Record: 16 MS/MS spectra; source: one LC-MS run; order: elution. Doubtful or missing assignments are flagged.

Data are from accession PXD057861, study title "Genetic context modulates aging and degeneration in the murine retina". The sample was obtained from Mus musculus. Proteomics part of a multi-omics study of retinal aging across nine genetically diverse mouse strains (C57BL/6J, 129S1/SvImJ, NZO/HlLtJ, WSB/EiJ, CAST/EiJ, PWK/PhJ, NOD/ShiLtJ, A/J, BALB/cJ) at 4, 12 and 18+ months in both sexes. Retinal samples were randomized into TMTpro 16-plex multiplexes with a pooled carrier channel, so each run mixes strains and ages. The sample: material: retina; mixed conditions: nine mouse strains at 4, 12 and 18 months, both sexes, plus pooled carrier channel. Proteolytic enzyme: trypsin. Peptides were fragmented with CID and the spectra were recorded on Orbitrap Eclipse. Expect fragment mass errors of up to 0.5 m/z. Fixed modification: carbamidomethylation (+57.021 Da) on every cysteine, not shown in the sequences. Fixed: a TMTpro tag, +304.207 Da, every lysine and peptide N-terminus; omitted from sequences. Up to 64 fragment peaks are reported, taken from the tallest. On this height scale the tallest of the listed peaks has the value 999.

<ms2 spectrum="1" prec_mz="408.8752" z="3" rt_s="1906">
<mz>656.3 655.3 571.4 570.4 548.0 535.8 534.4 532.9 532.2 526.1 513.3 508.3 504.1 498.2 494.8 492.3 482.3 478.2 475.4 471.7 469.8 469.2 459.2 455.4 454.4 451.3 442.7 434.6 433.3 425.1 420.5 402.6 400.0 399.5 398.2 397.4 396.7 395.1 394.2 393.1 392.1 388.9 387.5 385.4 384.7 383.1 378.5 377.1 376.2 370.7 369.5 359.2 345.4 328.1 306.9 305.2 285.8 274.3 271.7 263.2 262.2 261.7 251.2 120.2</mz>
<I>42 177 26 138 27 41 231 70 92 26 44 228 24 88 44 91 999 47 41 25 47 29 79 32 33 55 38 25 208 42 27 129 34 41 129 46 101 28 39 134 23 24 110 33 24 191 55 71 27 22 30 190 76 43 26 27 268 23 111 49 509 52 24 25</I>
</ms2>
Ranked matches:
#1 QHFMDSR - 99%
Labelled peaks:
- imm. F, 120.2
- y2, 262.2
- b2²⁺, 285.8
- y3-H2O or b3²⁺, 359.2
- y3, 377.1
- y6²⁺, 396.7
- b1, 433.3
- b5²⁺, 482.3
- y4, 508.3
- b2, 570.4
- b2 M+1, 571.4
- y5, 655.3
- y5 M+1, 656.3

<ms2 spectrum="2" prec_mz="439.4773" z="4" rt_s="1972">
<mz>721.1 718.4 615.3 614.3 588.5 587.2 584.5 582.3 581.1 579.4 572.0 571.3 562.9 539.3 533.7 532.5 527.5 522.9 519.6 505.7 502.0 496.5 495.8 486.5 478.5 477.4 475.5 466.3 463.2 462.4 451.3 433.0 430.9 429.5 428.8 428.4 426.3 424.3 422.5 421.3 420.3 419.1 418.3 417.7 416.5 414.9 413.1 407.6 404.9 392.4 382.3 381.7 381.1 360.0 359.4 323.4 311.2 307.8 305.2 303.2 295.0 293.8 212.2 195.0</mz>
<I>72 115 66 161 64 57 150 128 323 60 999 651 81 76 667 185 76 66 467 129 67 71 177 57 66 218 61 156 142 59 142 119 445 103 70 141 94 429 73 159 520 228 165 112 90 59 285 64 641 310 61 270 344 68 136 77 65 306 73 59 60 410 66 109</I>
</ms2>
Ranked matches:
#1 DGHPNVLHDYQR - 99%
Labelled peaks:
- y2, 303.2
- b3²⁺, 307.8
- a1 or b8³⁺, 392.4
- y6²⁺, 416.5
- b1, 420.3
- b1 M+1, 421.3
- b9³⁺, 430.9
- b6²⁺, 463.2
- y3, 466.3
- b2, 477.4
- b2 M+1, 478.5
- b7²⁺, 519.6
- y8²⁺, 522.9
- y9²⁺, 571.3
- y4, 581.1
- b3, 614.3
- b3 M+1, 615.3
- y5, 718.4

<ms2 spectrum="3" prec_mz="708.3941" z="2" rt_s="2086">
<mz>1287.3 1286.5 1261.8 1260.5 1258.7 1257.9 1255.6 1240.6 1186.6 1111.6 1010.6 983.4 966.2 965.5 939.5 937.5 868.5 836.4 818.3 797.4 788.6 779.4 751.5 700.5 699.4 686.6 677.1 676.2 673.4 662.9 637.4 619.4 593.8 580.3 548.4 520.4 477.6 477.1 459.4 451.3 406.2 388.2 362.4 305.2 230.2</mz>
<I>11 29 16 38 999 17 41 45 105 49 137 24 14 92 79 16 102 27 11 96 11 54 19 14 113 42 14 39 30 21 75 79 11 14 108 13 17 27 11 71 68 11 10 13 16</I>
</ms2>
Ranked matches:
#1 M(+15.99)QAQGEK - 90%
Labelled peaks:
- y1, 451.3
- y3-H2O, 619.4
- y3, 637.4
- p-H2O²⁺, 699.4
- b4, 779.4
- b5, 836.4
- b6, 965.5

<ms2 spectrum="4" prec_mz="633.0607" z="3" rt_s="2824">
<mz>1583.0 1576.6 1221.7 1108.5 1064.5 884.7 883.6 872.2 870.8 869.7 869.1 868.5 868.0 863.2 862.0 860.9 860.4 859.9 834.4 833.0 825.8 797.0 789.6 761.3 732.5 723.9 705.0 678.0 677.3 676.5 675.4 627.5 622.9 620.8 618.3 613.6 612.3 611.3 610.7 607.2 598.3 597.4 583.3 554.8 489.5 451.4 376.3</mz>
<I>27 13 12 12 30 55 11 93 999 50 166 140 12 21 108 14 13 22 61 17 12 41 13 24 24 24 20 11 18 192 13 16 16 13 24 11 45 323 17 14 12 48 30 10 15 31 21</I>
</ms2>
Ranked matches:
#1 ALENGKPQK - 99%
Labelled peaks:
- b1, 376.3
- y1, 451.4
- y5²⁺, 583.3
- b6²⁺, 611.3
- b3, 618.3
- y3, 676.5
- y3 M+1, 677.3
- y7²⁺, 705.0
- b8²⁺, 723.9
- b4, 732.5

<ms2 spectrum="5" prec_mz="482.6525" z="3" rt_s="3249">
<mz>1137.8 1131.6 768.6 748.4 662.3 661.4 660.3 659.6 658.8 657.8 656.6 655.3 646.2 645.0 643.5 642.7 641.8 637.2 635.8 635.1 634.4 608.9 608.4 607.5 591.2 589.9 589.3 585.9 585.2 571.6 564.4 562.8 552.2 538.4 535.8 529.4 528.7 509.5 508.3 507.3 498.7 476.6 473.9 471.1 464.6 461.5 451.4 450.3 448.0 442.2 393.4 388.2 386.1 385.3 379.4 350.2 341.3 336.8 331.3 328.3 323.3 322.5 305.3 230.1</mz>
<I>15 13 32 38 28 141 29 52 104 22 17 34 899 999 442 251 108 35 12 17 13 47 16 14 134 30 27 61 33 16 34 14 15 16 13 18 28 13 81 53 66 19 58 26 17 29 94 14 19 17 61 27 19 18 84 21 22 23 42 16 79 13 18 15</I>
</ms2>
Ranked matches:
#1 RPNLPLK - 65%
Labelled peaks:
- y3²⁺, 331.3
- b3²⁺, 336.8
- y4-NH3²⁺, 379.4
- b4²⁺, 393.4
- y1, 451.4
- b1, 461.5
- y2, 564.4
- y3-H2O, 643.5
- b3-NH3, 655.3
- y3, 661.4
- y3 M+1, 662.3

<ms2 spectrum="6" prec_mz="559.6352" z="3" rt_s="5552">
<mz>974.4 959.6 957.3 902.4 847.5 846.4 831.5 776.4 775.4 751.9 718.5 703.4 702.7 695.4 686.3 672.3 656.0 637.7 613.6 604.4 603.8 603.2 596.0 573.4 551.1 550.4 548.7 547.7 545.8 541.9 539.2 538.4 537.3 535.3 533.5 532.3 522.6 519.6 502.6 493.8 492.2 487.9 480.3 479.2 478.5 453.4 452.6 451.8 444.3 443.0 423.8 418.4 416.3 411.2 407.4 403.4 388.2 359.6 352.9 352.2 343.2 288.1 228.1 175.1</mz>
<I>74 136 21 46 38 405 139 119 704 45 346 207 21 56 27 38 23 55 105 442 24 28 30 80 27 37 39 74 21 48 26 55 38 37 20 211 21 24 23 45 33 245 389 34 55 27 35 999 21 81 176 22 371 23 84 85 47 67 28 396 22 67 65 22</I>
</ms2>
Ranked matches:
#1 LGEVQAGWEDLR - 99%
Labelled peaks:
- y1, 175.1
- y2, 288.1
- y6²⁺, 388.2
- y3, 403.4
- b5²⁺, 416.3
- b1, 418.4
- y7²⁺, 423.8
- b6-H2O²⁺, 443.0
- b6²⁺, 451.8
- b7²⁺, 480.3
- y8²⁺, 487.9
- y4, 532.3
- y4 M+1, 533.5
- y9²⁺, 537.3
- b8²⁺, 573.4
- b3, 604.4
- b10²⁺, 695.4
- b4, 703.4
- y5, 718.5
- b11²⁺, 751.9
- y6, 775.4
- y6 M+1, 776.4
- b5, 831.5
- y7, 846.4
- y7 M+1, 847.5
- b7, 959.6
- y8, 974.4

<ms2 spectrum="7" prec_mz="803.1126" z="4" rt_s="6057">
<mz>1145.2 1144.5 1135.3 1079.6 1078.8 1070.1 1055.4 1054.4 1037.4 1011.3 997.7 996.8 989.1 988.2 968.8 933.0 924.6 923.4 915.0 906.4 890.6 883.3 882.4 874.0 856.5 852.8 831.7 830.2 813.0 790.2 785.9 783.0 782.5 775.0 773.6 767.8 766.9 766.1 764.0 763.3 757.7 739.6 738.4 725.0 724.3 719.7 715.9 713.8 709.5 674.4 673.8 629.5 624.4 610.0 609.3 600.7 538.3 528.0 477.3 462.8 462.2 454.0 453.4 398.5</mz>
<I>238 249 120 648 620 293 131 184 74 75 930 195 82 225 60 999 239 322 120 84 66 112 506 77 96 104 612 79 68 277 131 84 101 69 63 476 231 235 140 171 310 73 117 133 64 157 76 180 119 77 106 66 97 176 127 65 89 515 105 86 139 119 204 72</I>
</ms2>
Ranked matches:
#1 GDFNGQMYETTEDCPSIMEQFHLR - 90%
Labelled peaks:
- b2, 477.3
- b7²⁺, 528.0
- b3, 624.4
- y10²⁺, 629.5
- y11²⁺, 709.5
- b4, 738.4
- y18³⁺, 763.3
- y13²⁺, 831.7
- y14²⁺, 882.4
- b6, 923.4
- y16²⁺, 996.8
- b7-NH3, 1037.4
- b7, 1054.4
- b7 M+1, 1055.4
- y17²⁺, 1078.8
- y18²⁺, 1144.5

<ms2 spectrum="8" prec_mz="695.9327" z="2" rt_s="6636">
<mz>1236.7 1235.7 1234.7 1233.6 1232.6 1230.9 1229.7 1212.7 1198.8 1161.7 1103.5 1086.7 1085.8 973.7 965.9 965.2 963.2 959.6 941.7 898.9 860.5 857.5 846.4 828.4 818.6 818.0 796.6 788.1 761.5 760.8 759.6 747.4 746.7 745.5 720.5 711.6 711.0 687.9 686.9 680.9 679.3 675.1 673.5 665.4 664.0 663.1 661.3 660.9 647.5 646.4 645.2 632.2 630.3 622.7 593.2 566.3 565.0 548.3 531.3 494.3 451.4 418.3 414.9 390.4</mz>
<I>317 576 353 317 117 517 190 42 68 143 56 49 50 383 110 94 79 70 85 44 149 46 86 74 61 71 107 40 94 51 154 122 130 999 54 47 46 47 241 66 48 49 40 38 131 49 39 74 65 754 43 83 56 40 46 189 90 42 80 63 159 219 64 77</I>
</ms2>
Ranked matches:
#1 LIDISIGSLR - 99%
Labelled peaks:
- a1, 390.4
- b1, 418.3
- b2, 531.3
- b3, 646.4
- b3 M+1, 647.5
- p-H2O²⁺, 686.9
- y7, 745.5
- y7 M+1, 746.7
- b4, 759.6
- a5, 818.6
- y8, 860.5
- b6-H2O, 941.7
- b6, 959.6
- y9, 973.7
- b8-H2O, 1085.8
- b9-H2O, 1198.8

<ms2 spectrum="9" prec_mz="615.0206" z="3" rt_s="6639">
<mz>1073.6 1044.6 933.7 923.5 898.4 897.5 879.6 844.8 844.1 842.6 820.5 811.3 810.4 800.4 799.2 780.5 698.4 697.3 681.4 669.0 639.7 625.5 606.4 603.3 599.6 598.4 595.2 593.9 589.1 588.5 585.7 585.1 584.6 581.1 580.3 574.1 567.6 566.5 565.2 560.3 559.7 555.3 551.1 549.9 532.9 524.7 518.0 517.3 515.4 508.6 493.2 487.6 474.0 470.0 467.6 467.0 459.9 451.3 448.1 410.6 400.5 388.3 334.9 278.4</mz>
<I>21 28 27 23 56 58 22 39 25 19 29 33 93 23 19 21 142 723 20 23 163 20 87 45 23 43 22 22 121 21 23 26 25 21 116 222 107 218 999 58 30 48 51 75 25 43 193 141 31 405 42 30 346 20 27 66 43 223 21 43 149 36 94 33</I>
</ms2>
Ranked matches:
#1 LHLMFSLMDK - 99%
Labelled peaks:
- b3²⁺, 334.9
- b4²⁺, 400.5
- y1, 451.3
- b5²⁺, 474.0
- b6-H2O²⁺, 508.6
- b6²⁺, 517.3
- b2, 555.3
- y2, 566.5
- y2 M+1, 567.6
- b7²⁺, 574.1
- b8²⁺, 639.7
- y3, 697.3
- y3 M+1, 698.4
- y4, 810.4
- y4 M+1, 811.3
- y5, 897.5
- y6, 1044.6

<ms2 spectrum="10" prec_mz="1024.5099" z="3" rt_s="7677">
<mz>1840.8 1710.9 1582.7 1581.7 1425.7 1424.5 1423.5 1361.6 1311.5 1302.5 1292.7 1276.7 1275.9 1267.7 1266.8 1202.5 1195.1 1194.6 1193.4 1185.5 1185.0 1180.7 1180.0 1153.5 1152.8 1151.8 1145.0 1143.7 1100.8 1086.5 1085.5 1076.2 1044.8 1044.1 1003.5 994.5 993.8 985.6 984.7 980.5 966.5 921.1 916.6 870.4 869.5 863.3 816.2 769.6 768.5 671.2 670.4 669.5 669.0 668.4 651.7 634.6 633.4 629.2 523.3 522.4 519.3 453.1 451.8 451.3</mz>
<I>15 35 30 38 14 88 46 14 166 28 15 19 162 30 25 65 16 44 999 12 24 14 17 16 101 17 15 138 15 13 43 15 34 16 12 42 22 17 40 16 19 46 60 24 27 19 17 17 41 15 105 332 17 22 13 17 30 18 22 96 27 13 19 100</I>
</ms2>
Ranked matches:
#1 TINPWSDSSMSAEEFTDTVFAK - 99%
Labelled peaks:
- y1, 451.3
- b2, 519.3
- y2, 522.4
- y2 M+1, 523.3
- b3, 633.4
- y3, 669.5
- y3 M+1, 670.4
- y4, 768.5
- y4 M+1, 769.6
- y5, 869.5
- b5, 916.6
- y6, 984.7
- b16²⁺, 1044.8
- y7, 1085.5
- y7 M+1, 1086.5
- b18-H2O²⁺, 1143.7
- b18²⁺, 1152.8
- b19-H2O²⁺, 1193.4
- b20-H2O²⁺, 1266.8
- b20²⁺, 1275.9
- b9, 1292.7
- b21²⁺, 1311.5
- b12, 1581.7
- b12 M+1, 1582.7
- b13, 1710.9

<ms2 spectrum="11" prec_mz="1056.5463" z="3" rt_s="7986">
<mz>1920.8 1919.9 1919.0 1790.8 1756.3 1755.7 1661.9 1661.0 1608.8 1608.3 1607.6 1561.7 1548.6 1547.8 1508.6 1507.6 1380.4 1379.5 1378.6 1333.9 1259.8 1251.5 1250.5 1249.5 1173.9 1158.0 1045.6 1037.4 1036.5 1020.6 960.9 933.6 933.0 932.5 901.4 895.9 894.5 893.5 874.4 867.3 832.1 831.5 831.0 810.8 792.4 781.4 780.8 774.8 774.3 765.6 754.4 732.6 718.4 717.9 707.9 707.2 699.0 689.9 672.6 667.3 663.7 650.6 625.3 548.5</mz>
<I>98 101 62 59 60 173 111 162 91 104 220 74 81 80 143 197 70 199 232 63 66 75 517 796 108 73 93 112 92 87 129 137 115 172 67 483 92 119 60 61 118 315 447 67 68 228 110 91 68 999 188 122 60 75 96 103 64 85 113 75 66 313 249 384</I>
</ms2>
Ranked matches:
#1 TGGVLSLIQCTLIEEPDGSDDDPK - 99%
Labelled peaks:
- y2, 548.5
- y9²⁺, 625.3
- y3, 663.7
- y10²⁺, 689.9
- b11²⁺, 717.9
- b5, 732.6
- y11²⁺, 754.4
- b12-H2O²⁺, 765.6
- b12²⁺, 774.8
- y12²⁺, 810.8
- b13²⁺, 831.0
- y13²⁺, 867.3
- y5, 893.5
- b14²⁺, 895.9
- b7, 932.5
- y7-NH3, 1020.6
- y7, 1037.4
- b8, 1045.6
- b9, 1173.9
- y9, 1249.5
- y9 M+1, 1250.5
- b10, 1333.9
- y10, 1378.6
- y10 M+1, 1379.5
- y11, 1507.6
- y11 M+1, 1508.6
- b12, 1547.8
- b12 M+1, 1548.6
- b13, 1661.0
- b13 M+1, 1661.9
- b15, 1919.0

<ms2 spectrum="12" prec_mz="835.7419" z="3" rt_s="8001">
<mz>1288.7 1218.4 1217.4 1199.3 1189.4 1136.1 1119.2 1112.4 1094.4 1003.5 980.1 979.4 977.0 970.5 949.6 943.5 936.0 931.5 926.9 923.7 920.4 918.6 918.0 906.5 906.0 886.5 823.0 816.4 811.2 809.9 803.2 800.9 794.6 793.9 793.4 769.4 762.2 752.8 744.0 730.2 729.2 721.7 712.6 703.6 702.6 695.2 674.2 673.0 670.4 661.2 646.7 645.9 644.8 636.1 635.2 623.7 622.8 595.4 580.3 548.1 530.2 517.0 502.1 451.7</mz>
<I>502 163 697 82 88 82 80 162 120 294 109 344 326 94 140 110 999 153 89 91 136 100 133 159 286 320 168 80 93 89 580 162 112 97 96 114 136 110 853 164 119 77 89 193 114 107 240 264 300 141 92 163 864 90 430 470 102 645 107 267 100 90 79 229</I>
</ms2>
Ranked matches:
#1 AQEELQWVPEAWVSPDTES - 90%
Labelled peaks:
- b6²⁺, 502.1
- y5-H2O, 530.2
- y5, 548.1
- b7²⁺, 595.4
- y6, 635.2
- y6 M+1, 636.1
- b8²⁺, 644.8
- b11²⁺, 793.9
- b12²⁺, 886.5
- y8, 920.4
- b13-H2O²⁺, 926.9
- b13²⁺, 936.0
- b14-H2O²⁺, 970.5
- b14²⁺, 979.4
- b6, 1003.5
- b17²⁺, 1136.1
- y11, 1217.4
- y11 M+1, 1218.4
- b8, 1288.7

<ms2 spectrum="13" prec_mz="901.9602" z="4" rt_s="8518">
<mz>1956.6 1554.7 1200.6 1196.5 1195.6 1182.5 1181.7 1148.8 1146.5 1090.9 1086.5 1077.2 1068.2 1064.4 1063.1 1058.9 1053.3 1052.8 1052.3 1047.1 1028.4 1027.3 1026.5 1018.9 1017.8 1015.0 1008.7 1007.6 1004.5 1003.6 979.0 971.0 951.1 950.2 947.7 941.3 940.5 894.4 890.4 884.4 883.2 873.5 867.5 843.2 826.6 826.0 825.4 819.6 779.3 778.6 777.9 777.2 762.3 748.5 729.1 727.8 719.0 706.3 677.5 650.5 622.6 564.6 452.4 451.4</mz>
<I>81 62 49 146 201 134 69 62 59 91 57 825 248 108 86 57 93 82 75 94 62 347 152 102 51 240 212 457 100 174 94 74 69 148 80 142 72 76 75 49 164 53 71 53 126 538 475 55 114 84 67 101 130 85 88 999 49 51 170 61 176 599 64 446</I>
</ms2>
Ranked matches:
#1 TMLEDLGMDNEGDDDPVPLPNVNAAILK - 99%
Labelled peaks:
- y1, 451.4
- y1 M+1, 452.4
- y2, 564.6
- y9²⁺ or a3, 622.6
- b3, 650.5
- y3, 677.5
- y11²⁺, 727.8
- y4, 748.5
- y12²⁺, 777.2
- b4, 779.3
- y5, 819.6
- y13²⁺, 826.0
- y14²⁺, 883.2
- b5, 894.4
- y15²⁺, 940.5
- b6, 1007.6
- b6 M+1, 1008.7
- y17²⁺, 1026.5
- y18²⁺, 1090.9
- b19²⁺, 1181.7
- b8, 1195.6
- b8 M+1, 1196.5

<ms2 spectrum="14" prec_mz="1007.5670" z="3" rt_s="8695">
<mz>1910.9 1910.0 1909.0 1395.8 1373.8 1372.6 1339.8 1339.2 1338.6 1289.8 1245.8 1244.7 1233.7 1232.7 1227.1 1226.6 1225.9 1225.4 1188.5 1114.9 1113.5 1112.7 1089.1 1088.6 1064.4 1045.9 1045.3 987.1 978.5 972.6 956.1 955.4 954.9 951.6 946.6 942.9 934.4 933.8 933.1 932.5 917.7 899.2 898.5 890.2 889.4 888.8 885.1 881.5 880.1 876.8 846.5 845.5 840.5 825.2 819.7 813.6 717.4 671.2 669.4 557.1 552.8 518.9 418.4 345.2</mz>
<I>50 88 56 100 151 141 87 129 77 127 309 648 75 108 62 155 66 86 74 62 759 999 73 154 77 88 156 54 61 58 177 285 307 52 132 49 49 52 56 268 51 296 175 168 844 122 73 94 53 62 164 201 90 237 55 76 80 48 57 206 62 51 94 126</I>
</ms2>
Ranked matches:
#1 LWLQSPTGGPPPIFLPSDGQALVLGR - 99%
Labelled peaks:
- y3, 345.2
- b1, 418.4
- b3, 717.4
- y8, 813.6
- b13²⁺, 825.2
- y16²⁺, 840.5
- b4, 845.5
- y17-H2O²⁺, 880.1
- y17²⁺ or b14-H2O²⁺, 889.4
- b14²⁺, 898.5
- y18²⁺, 917.7
- b5, 932.5
- b15²⁺, 954.9
- y21²⁺, 1045.3
- y22²⁺, 1088.6
- y11, 1112.7
- y11 M+1, 1113.5
- b9-H2O, 1226.6
- b21²⁺, 1232.7
- b9, 1244.7
- b9 M+1, 1245.8
- b23²⁺, 1339.2
- y13, 1372.6
- b24²⁺, 1395.8
- b15, 1909.0

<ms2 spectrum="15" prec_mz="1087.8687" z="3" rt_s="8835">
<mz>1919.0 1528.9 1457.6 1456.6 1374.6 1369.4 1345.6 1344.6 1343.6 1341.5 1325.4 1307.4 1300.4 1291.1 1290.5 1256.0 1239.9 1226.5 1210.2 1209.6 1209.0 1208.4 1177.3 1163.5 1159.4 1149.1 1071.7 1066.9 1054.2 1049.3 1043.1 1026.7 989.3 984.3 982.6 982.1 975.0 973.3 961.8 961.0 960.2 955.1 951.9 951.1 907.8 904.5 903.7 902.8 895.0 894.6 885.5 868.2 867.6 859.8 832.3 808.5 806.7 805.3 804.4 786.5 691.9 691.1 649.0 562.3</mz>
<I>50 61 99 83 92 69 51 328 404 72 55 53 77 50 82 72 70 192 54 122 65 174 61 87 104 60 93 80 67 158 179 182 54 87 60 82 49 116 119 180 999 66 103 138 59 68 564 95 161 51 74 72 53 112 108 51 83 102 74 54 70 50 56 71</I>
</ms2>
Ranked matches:
#1 QEENPSTSLDSNGAALPDGNIAESLESLV - 90%
Labelled peaks:
- b2, 562.3
- b3, 691.1
- b4, 805.3
- b13²⁺, 832.3
- b14²⁺, 868.2
- b15-H2O²⁺, 894.6
- b15²⁺, 903.7
- b16-H2O²⁺, 951.1
- b16²⁺ or y9, 960.2
- b6, 989.3
- b21²⁺, 1208.4
- b9, 1290.5
- y13, 1343.6
- y13 M+1, 1344.6
- y14, 1456.6
- b16, 1919.0

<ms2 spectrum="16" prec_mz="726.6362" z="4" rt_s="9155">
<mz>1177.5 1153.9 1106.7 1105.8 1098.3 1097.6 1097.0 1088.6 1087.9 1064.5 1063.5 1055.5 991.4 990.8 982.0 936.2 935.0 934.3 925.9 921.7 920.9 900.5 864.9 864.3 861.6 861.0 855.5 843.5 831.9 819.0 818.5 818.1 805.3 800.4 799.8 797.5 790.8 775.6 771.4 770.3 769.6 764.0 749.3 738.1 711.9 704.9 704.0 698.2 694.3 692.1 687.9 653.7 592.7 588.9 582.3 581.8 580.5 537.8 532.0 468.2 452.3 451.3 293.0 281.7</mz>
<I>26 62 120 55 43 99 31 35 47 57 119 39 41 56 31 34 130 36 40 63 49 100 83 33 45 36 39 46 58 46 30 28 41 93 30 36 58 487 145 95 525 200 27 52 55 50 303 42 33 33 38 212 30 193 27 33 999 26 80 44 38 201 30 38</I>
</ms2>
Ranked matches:
#1 YGFVYELETGEQFLETIEK - 99%
Labelled peaks:
- y1, 451.3
- y1 M+1, 452.3
- b1, 468.2
- y2, 580.5
- b7²⁺, 588.9
- b9²⁺, 704.0
- y10²⁺, 749.3
- b4, 771.4
- y11²⁺, 800.4
- b12²⁺, 861.0
- y12²⁺, 864.9
- b15²⁺, 1055.5
- b6, 1063.5
- b6 M+1, 1064.5